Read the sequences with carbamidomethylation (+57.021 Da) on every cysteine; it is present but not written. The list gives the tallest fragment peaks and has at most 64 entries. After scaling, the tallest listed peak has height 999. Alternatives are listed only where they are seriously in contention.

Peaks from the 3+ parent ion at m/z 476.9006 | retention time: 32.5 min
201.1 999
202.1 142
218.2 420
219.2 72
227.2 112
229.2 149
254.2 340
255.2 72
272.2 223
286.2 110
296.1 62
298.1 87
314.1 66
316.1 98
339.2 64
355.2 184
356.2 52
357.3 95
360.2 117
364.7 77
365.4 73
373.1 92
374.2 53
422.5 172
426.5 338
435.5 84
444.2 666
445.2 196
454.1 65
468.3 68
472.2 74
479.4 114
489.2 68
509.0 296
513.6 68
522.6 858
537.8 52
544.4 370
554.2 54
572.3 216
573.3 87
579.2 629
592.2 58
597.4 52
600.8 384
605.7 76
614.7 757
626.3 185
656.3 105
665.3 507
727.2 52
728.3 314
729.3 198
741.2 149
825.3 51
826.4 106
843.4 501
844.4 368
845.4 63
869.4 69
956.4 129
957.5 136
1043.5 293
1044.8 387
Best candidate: DILAFQDHEGQR, almost certain
Error: +0.4 ppm | Bonds covered: 8 of 11 | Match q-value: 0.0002 | Taxon: Bacillus subtilis | Observed mass: 1427.680 Da
Annotated peaks: 360.2 is y3; 489.2 is y4; 626.3 is y5; 741.2 is y6; 869.4 is y7; 435.5 is y7^2+; 509.0 is y8^2+; 544.4 is y9^2+; 600.8 is y10^2+; 229.2 is b2; 286.2 is y2-NH3; 472.2 is y4-NH3; 201.1 is a2

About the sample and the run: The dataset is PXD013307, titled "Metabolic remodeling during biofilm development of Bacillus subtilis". The sample was sourced from Bacillus subtilis subsp. subtilis NCIB 3610 = ATCC 6051 = DSM 10. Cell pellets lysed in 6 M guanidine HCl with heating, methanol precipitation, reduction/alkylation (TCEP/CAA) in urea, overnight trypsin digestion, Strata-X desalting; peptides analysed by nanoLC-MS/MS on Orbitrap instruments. Sample details: strain: NCIB 3610; material: pellicle biofilm cells; time: 28 h. Enzyme used for proteolysis: trypsin. Precursors were fragmented using HCD. Low-resolution MS/MS; allow 0.5 m/z on fragment masses.